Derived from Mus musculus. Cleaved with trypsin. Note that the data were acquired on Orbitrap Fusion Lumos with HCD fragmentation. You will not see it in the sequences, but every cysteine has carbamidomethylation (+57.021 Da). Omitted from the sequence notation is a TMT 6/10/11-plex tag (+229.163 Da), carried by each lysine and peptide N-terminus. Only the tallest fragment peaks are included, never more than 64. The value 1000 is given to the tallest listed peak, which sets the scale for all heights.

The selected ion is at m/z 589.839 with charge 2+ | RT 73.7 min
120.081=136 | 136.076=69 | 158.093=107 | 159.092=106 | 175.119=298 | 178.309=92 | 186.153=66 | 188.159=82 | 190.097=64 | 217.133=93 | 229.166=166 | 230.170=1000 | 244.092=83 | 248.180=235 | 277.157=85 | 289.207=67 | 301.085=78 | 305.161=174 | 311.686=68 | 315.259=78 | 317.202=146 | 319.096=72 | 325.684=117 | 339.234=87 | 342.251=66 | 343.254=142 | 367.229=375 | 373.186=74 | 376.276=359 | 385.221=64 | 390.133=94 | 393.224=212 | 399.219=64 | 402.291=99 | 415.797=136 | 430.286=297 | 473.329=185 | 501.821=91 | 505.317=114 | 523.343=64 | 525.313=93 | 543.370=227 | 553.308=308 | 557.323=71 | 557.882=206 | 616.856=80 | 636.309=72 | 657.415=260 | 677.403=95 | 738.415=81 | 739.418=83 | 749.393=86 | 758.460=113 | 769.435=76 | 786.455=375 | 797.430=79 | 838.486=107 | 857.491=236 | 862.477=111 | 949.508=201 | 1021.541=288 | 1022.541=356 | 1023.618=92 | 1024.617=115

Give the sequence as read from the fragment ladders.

The precursor ion at m/z 589.839 carries charge 2+, so its neutral mass is 1177.663 Da.

Start at 19.018 (water plus a proton) and follow the y series from the C-terminus:
y1 175.119: +156.101 = R
y3 393.224: +218.105 = tentatively A + F, order unknown
y5 636.309: +243.085 = tentatively D + Q, or E + N, or G + W, order unknown
y6 749.393: +113.084 = L/I
y7 862.477: +113.084 = L/I
The last y ion falls 316.19 short of MH+, which corresponds to S with the terminal +229.16

We read the b series from the N-terminus, starting from a proton (1.007):
b1 317.202: +316.195 = S with the terminal +229.16
b2 430.286: +113.084 = L/I
b3 543.370: +113.084 = L/I
b4 657.415: +114.045 = N
b5 786.455: +129.040 = E
b6 857.491: +71.036 = A
Gap between the last b ion and the whole peptide (MH+, less water): 303.17 = tentatively F + R, order unknown

The complement of y 175.119 lies 147.07 from b 857.491: F

The matched sequence, SLINEAFR, has a theoretical mass of 1177.666 Da. The masses do not tell L from I, so that choice is not read from the ladders.

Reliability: 99%
Marked peaks: 175.12 -> y1 | 393.22 -> y3 | 636.31 -> y5 | 749.39 -> y6 | 862.48 -> y7 | 317.20 -> b1 | 430.29 -> b2 | 543.37 -> b3 | 657.42 -> b4 | 786.46 -> b5 | 857.49 -> b6 | 158.09 -> y1-NH3 | 305.16 -> y2-NH3 | 769.44 -> b5-NH3 | 289.21 -> a1 | 402.29 -> a2 | 758.46 -> a5 | 120.08 -> imm(F) | 230.17 -> tag ion